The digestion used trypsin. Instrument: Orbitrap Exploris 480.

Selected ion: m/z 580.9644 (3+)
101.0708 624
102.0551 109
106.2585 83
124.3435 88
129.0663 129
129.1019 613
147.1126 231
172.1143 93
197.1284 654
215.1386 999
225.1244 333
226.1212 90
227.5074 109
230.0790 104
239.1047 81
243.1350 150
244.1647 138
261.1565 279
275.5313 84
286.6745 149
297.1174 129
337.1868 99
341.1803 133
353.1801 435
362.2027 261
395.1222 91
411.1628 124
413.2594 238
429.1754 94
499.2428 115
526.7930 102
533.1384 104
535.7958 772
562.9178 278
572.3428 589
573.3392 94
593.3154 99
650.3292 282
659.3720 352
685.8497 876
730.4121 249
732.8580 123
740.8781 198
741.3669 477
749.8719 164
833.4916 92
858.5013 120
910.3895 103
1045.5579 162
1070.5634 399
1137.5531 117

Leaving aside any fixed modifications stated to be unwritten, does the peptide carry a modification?
No modification to report.

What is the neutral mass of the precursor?
First m/z − 1.00728, then × 3: 1739.871 Da.

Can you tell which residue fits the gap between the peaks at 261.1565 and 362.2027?
Measured gap 101.0462 versus residue mass 101.0477: a match to threonine (T).

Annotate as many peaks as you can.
{"y1": 147.1126, "y2": 261.1565, "y3": 362.2027, "y5": 572.3428, "y5++": 286.6745, "y6": 659.3720, "y7": 730.4121, "y8": 858.5013, "y10++": 535.7958, "y11++": 593.3154, "y12++": 650.3292, "y13++": 685.8497, "y14++": 749.8719, "b2": 243.1350, "b14++": 740.8781, "y1-H2O": 129.1019, "y10-H2O++": 526.7930, "y14-NH3++": 741.3669, "b2-H2O": 225.1244, "b3-H2O": 353.1801, "a1": 102.0551, "a2": 215.1386, "int ND": 230.0790, "int PDK": 341.1803, "int QAND": 429.1754, "immonium Q": 101.0708}

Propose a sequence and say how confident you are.
  ELQANDPDKASPLTNK (0.99)

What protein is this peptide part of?
Acyl-coenzyme A oxidase (POX1, P13711), residues 109 to 124.

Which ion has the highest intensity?
Peak m/z 215.1386 -> a2: the first 2 residues (EL), charge 1+, minus CO.